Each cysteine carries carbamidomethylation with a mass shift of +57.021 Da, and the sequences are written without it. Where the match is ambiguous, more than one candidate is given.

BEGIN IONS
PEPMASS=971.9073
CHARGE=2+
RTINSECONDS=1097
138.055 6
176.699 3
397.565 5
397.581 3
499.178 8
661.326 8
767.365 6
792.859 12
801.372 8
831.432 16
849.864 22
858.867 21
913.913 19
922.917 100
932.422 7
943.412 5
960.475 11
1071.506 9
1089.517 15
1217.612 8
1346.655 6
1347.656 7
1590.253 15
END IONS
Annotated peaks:
499.18  b6-H3PO4
661.33  y5
801.37  y14-H3PO4++
831.43  y7
849.86  b16-H3PO4++
922.92  precursor-H3PO4++
960.48  y8
1071.51  y9-H2O
1089.52  y9
1217.61  y10
1346.66  y11
1347.66  y11 isotope
First choice: GADS(ph)GEEKEEGINREDK (99%)
Molecular formula: C73H120N23O37P
Monoisotopic mass: 1941.7953 Da
Precursor error: +2.4 ppm
Backbone bonds with an ion: 6 of 16
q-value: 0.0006
Protein: Protein PBDC1 (PBDC1, Q9BVG4)
Protein positions: 194-210
Precursor neutral mass: 1941.800 Da
Residues whose order the peaks leave open: G1-E6, G11-I12, N13-K17

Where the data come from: Sample species: Homo sapiens. The study examines how the DNA double strand break inducer etoposide changes phosphorylation of the NF-kB subunit RelA and its binding partners over time in U2OS cells. HA-RelA was immunoprecipitated from cells treated with etoposide for 30, 60 or 120 min or with DMSO vehicle, with three biological replicates each. Phosphopeptides were then quantified label-free. Recorded for this sample: strain: U2OS; material: cells; genotype: stable HA-RelA expression; treatment: vehicle (DMSO); dose: 0.1% DMSO; time: 120 min; medium: DMEM with 10% FBS; extract: anti-HA RelA immunoprecipitation, TiO2 phosphopeptide enrichment. Digestion of the proteins employed trypsin. Instrument = Q Exactive HF; fragmentation = HCD.